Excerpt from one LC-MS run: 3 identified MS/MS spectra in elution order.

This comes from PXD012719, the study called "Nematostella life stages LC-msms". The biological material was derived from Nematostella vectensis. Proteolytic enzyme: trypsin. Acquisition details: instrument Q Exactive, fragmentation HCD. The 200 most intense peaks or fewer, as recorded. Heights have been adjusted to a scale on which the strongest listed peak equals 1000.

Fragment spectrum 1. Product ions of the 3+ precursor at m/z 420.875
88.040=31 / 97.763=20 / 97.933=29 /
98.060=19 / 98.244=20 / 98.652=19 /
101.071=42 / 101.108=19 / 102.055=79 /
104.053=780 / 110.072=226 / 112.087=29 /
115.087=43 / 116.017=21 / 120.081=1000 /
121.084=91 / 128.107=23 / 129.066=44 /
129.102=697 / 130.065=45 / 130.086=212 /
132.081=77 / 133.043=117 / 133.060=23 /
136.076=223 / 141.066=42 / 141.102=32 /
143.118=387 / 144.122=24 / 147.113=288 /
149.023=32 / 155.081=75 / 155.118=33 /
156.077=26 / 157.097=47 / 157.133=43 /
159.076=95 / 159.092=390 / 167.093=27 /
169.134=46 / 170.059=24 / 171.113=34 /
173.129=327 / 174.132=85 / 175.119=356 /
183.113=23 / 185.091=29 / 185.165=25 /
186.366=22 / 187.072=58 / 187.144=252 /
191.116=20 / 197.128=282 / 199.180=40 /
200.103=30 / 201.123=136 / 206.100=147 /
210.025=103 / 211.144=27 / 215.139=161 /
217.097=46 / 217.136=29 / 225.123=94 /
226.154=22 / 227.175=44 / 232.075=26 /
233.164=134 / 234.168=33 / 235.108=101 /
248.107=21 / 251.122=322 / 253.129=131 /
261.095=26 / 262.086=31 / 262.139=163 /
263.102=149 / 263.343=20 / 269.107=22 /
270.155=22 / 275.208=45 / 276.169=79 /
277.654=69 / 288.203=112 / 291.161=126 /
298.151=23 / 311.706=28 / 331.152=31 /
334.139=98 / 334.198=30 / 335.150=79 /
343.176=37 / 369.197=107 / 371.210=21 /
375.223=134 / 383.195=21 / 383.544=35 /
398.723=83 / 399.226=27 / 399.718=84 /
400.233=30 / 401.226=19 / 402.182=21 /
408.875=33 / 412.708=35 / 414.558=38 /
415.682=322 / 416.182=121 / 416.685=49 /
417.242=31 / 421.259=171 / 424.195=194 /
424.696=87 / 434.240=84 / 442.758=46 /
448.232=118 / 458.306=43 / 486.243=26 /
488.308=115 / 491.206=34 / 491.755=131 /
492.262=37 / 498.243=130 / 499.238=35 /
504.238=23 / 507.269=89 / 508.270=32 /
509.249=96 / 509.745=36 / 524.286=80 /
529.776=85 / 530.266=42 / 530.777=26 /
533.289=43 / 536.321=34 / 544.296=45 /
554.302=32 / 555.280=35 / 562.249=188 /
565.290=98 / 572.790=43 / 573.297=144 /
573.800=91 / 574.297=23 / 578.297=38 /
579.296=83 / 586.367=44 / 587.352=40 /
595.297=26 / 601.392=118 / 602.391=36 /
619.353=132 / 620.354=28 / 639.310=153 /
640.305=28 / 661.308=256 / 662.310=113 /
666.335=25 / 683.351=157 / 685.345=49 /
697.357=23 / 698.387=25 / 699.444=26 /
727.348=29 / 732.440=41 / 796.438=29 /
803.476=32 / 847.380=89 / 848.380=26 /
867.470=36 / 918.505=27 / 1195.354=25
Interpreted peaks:
y1 +K: 147.113
y2 +K: 275.208
y4 +NF: 536.321
y5 +M(ox): 683.351
y6 +I: 796.438
y6 2+: 398.723
y7 +A: 867.470
y7 2+: 434.240
y8 2+ +D: 491.755
y9 2+ +F: 565.290
y1-H2O: 129.102
y1-NH3: 130.086
y5-CH4SO: 619.353
y5-NH3: 666.335
y6-CH4SO: 732.440
y7-CH4SO: 803.476
y8-CH4SO: 918.505
y9-CH4SO 2+: 533.289
a2: 251.122
internal FDA: 334.139
immonium D: 88.040
immonium K: 101.108
immonium M: 104.053
immonium F: 120.081
immonium F isotope: 121.084
y6 2+ isotope: 399.226
y5-CH4SO isotope: 620.354
ID: MFDAIM(ox)NFKK, 99%
Backbone bonds with an ion: 8 of 9
Organism: Nematostella vectensis
Observed mass: 1259.603 Da

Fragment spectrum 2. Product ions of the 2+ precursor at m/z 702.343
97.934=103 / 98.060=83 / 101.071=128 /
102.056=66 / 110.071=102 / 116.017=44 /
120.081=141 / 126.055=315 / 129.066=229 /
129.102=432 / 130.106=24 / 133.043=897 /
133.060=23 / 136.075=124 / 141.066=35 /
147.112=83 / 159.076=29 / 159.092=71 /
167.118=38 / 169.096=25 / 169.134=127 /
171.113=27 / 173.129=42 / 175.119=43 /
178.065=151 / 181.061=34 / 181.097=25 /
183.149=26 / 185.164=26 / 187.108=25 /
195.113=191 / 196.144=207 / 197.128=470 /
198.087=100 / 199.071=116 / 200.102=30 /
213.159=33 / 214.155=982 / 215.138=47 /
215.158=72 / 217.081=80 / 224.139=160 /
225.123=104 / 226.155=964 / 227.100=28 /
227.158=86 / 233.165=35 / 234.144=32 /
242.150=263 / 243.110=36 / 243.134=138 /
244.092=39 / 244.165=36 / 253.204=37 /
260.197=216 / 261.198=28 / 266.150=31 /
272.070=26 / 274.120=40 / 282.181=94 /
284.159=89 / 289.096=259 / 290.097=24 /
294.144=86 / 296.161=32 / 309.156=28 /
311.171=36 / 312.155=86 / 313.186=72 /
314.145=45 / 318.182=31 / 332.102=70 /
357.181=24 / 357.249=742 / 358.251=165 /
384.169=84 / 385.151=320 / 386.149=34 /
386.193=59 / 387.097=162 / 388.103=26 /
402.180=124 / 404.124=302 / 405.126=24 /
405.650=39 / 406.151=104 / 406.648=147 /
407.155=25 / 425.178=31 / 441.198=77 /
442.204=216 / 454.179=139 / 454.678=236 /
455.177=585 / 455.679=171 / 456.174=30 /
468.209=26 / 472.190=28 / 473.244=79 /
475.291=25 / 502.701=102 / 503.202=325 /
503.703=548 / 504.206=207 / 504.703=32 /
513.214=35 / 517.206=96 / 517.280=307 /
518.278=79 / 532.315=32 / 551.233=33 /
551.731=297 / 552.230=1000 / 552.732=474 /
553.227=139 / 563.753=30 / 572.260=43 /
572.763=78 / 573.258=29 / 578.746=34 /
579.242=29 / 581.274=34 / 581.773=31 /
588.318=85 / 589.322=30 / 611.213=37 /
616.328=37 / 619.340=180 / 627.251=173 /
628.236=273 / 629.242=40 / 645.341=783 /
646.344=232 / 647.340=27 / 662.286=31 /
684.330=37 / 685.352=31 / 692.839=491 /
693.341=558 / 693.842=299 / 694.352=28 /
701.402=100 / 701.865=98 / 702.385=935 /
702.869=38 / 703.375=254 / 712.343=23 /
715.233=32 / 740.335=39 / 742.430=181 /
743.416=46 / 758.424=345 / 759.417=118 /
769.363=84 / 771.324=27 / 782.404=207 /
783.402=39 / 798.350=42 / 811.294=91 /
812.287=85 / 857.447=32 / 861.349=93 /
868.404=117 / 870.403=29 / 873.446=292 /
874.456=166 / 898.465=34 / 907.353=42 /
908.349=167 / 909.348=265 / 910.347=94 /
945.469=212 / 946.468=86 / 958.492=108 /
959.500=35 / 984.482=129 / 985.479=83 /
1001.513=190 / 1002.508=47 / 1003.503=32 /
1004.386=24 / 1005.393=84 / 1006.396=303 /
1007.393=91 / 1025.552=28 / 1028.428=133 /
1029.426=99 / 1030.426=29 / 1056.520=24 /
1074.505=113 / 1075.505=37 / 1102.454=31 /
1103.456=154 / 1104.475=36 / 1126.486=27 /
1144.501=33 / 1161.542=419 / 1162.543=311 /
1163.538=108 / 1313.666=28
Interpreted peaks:
y1 +K: 147.112
y2 +S: 234.144
y4 +LQ: 475.291
y5 +G: 532.315
y6 +S: 619.340
y7 +Y: 782.404
y8 +Y: 945.469
y8 2+: 473.244
y9 +E: 1074.505
b2 +ES: 217.081
y1-H2O: 129.102
b2-H2O: 199.071
b3-H2O: 312.155
b4-H2O: 441.198
a1: 102.056
prec-H2O 2+: 693.341
immonium Q: 101.071
immonium Y: 136.075
y1-H2O isotope: 130.106
prec-H2O 2+ isotope: 693.842
y7 isotope: 783.402
y8 isotope: 946.468
y9 isotope: 1075.505
ID: ESIEYYSGLQSK, 90%
Backbone bonds with an ion: 9 of 11
Organism: Nematostella vectensis
Observed mass: 1402.671 Da

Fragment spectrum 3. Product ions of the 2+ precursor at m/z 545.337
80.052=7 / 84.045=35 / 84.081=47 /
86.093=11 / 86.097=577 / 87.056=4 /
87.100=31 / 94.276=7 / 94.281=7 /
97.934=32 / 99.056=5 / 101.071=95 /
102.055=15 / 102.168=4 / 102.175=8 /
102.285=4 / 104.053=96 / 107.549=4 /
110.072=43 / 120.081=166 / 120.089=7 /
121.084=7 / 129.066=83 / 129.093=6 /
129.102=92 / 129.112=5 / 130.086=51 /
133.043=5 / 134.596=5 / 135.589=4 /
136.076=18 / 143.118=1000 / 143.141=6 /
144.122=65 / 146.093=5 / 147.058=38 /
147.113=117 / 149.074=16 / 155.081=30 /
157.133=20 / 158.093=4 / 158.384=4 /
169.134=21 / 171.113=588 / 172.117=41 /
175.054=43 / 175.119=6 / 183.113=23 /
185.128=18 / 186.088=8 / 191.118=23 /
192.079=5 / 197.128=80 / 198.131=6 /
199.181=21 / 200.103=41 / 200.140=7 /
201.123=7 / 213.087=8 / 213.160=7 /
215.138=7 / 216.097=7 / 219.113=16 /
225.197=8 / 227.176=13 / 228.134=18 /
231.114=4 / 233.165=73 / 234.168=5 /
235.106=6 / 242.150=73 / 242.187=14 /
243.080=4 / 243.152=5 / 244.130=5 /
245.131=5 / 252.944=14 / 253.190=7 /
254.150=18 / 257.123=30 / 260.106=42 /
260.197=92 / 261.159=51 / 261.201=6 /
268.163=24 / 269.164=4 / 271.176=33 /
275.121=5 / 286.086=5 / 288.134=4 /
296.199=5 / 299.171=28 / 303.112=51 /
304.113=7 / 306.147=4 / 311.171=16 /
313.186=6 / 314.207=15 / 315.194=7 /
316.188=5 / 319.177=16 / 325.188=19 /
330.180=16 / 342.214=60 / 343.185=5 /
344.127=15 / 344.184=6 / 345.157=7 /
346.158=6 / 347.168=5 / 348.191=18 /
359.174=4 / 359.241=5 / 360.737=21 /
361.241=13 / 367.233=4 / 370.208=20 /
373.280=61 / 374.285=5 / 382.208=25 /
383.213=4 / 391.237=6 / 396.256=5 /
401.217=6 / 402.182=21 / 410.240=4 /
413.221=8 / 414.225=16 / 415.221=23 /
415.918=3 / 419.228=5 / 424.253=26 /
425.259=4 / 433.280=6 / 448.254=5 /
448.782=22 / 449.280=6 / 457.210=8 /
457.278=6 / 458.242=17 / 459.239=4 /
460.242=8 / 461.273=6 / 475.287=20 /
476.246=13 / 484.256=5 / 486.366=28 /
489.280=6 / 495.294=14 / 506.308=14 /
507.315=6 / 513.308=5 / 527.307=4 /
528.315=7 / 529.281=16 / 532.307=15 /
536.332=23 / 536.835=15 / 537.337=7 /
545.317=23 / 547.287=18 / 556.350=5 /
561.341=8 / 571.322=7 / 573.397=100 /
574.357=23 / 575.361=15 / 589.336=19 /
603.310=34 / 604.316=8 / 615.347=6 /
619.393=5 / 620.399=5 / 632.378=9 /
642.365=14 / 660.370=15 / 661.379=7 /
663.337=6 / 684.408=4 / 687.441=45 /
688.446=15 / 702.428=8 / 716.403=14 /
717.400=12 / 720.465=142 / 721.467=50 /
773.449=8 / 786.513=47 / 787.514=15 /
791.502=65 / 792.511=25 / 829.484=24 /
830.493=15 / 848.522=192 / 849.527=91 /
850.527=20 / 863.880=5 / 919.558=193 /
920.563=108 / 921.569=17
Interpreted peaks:
y1 +K: 147.113
y2 +L: 260.197
y3 +L: 373.280
y4 +L: 486.366
y5 +S: 573.397
y6 +F: 720.465
y6 2+: 360.737
y7 +A: 791.502
y7 2+: 396.256
y8 +G: 848.522
y9 +A: 919.558
b2 +GL: 171.113
b3 +A: 242.150
b4 +G: 299.171
b5 +A: 370.208
y1-H2O: 129.102
y1-NH3: 130.086
y2-H2O: 242.187
a2: 143.118
a4: 271.176
a5: 342.214
prec-H2O 2+: 536.332
internal AG-CO: 101.071
internal AG: 129.066
internal LA-CO: 157.133
internal SL-H2O: 183.113
internal LA: 185.128
internal AF-CO: 191.118
internal LL-CO: 199.181
internal AGA: 200.103
internal SL: 201.123
internal AF: 219.113
internal LL: 227.176
internal FS: 235.106
internal LAGA: 313.186
internal SLL: 314.207
internal FSL-H2O: 330.180
internal AGAF: 347.168
internal FSL: 348.191
internal AFSL: 419.228
internal FSLL: 461.273
immonium K-NH3: 84.081
immonium L/I: 86.097
immonium F: 120.081
immonium L/I isotope: 87.100
immonium F isotope: 121.084
a2 isotope: 144.122
b2 isotope: 172.117
b3 isotope: 243.152
y2 isotope: 261.201
y6 2+ isotope: 361.241
y3 isotope: 374.285
prec-H2O 2+ isotope: 536.835
prec-H2O 2+ 2nd isotope: 537.337
y6 isotope: 721.467
y7 isotope: 792.511
y8 isotope: 849.527
y8 2nd isotope: 850.527
y9 isotope: 920.563
y9 2nd isotope: 921.569
ID: GLAGAFSLLLK, 99%
Backbone bonds with an ion: 9 of 10
Organism: Nematostella vectensis
Observed mass: 1088.659 Da